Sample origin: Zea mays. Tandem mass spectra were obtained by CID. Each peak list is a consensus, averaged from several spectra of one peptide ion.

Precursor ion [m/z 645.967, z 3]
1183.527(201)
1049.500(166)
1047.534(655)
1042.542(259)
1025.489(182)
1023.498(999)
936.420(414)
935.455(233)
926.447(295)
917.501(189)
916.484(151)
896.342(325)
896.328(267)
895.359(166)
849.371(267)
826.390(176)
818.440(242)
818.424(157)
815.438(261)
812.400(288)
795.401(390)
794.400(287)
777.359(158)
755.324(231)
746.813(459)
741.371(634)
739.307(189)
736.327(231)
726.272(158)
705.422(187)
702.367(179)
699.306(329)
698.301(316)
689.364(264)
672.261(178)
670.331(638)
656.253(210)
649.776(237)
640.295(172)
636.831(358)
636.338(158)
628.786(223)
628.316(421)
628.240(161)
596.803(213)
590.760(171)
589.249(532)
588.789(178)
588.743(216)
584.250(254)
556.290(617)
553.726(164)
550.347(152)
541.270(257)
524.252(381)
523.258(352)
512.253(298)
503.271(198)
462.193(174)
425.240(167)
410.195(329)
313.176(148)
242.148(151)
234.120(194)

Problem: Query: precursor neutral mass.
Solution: 1934.879 Da; that is (m/z − 1.00728) times 3.

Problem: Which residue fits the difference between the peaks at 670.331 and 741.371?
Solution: Difference 71.040, in line with alanine (A) (residue mass 71.037).

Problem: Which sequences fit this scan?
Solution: QQAVNPDC[+57.0215]PNAANPFHR
Conf.: 0.99

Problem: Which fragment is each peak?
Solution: 1023.498: y9, 670.331: y5, 741.371: y6, 556.290: y4, 746.813: y13-NH3²⁺, 523.258: b5-H2O, 410.195: b4-NH3, 896.342: b8-NH3, 698.301: y12²⁺, 512.253: y9²⁺, 926.447: y8, 812.400: y7, 541.270: b5, 649.776: y11²⁺, 755.324: y13²⁺, 1183.527: y10, 895.359: b8-H2O

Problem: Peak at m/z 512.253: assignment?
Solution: What appears at m/z 512.253 is y9²⁺, namely the last 9 residues (PNAANPFHR), charge 2+.